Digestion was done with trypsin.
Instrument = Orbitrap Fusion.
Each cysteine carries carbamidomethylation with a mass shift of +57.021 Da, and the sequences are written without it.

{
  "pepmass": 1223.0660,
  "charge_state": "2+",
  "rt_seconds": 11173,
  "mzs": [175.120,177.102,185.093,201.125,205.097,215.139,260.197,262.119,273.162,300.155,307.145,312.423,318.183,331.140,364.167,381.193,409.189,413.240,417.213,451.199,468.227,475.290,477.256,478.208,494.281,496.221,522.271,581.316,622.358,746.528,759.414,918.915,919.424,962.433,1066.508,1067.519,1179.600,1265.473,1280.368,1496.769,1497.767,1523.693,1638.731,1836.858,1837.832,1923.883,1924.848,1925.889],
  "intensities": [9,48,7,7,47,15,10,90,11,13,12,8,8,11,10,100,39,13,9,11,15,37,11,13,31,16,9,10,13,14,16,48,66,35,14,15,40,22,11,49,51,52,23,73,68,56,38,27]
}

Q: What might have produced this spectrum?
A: GFGFISPTDGGDDLFCHFSQIK
Assignment confidence: 0.99

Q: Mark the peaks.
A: {"a4": 381.193, "b3": 262.119, "y16^2 M+1": 919.424, "y13": 1523.693, "a2": 177.102, "y16^2": 918.915, "b2": 205.097, "y9": 1179.600, "b4": 409.189, "y4": 475.290, "y17^2": 962.433, "y14": 1638.731, "y6": 759.414, "y8 M+1": 1067.519, "y8": 1066.508, "y5": 622.358, "y2": 260.197, "b5": 522.271, "internal-GFI": 318.183, "internal-IS": 201.125, "internal-SP": 185.093}

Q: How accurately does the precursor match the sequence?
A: Taking 1223.0626 as the calculated m/z, the error equals +2.8 ppm.

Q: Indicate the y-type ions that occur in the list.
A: y2, y4, y5, y6, y8, y9, y13, y14, y16 and y17.